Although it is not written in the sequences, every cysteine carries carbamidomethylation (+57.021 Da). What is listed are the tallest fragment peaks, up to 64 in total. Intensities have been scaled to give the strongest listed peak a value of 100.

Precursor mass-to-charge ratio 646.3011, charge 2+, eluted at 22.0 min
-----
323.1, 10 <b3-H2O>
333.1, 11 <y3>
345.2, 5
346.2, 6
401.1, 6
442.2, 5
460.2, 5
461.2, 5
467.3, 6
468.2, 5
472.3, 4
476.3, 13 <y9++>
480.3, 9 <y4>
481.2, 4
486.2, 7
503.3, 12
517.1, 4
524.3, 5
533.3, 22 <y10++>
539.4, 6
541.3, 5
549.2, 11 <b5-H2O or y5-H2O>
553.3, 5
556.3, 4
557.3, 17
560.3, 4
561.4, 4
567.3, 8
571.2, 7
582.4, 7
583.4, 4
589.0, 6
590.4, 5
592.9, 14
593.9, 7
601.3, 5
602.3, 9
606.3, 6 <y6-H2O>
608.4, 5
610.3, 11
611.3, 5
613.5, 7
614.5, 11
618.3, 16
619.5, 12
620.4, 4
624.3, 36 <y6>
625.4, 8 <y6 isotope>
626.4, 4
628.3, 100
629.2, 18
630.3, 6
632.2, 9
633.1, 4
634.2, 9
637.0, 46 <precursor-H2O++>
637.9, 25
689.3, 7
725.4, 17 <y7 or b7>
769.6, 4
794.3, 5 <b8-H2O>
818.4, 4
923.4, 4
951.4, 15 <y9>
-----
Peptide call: EPNPETGSFGTR [99%]
Modified residues: none; Molecular formula: C54H82N16O21; Calculated monoisotopic mass: 1290.5840 Da; Precursor error: +2.8 ppm; Share of listed intensity explained: 31%; Bond coverage: 5 of 11; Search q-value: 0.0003; Residues whose order the peaks leave open: E1-P2, P4-T6, G7-S8, G10-R12

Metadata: Conditions of this sample: run type: standard; material: synthetic tryptic peptide pool. Instrument used: Orbitrap Fusion ETD. Fragmentation used: CID. Fragment tolerance: 0.5 m/z. Origin: chemical peptide synthesis.